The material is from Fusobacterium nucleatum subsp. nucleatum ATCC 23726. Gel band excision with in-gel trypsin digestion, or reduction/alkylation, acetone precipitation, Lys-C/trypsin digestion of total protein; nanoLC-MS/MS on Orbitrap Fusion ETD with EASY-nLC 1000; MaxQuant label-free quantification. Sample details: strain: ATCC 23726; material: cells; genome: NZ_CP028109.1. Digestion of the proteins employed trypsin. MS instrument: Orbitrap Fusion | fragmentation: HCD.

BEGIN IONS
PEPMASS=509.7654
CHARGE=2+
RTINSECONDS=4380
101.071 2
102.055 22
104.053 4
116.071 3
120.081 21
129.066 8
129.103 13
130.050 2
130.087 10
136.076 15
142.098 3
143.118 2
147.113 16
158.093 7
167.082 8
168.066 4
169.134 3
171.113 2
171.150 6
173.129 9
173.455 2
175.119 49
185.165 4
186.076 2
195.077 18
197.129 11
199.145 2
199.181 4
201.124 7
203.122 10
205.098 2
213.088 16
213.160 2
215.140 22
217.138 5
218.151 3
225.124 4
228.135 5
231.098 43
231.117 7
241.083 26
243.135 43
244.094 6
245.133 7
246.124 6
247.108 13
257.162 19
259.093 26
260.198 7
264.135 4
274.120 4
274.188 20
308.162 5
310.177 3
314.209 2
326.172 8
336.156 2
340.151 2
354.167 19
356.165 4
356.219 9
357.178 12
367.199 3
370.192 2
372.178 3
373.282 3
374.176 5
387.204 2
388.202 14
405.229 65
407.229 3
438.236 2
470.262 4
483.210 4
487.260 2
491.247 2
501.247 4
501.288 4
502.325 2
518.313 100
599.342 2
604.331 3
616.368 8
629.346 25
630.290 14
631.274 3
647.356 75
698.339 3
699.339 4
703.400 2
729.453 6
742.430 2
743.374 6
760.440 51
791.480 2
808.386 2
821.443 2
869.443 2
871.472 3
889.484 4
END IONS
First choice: EELEIMVR - 0.99
Elemental formula: C43H75N11O15S
Monoisotopic mass: 1017.5165 Da
Matched intensity: 66%
Cleavages seen: 7 of 7
Residues whose order the peaks leave open: none
Identified fragments: a_1 (102.055), immonium M (104.053), y_1-NH3 (158.093), y_1 (175.119), internal MV-CO (203.122), internal EL-CO (215.140), internal IM-CO (217.138), internal EL-H2O (225.124), a_2 (231.098), internal MV (231.117), b_2-H2O (241.083), internal EL (243.135), internal IM (245.133), y_2-NH3 (257.162), b_2 (259.093), y_2 (274.188), b_3-H2O (354.167), internal EIM-H2O (356.165), internal LEI (356.219), b_3 (372.178), internal EIM (374.176), y_3-NH3 (388.202), y_3 (405.229), b_4-H2O (483.210), internal LEIM (487.260), y_4-NH3 (501.288), y_4 (518.313), y_5-H2O (629.346), y_5 (647.356), y_6-H2O (742.430), y_6 (760.440), y_7-H2O (871.472), y_7 (889.484)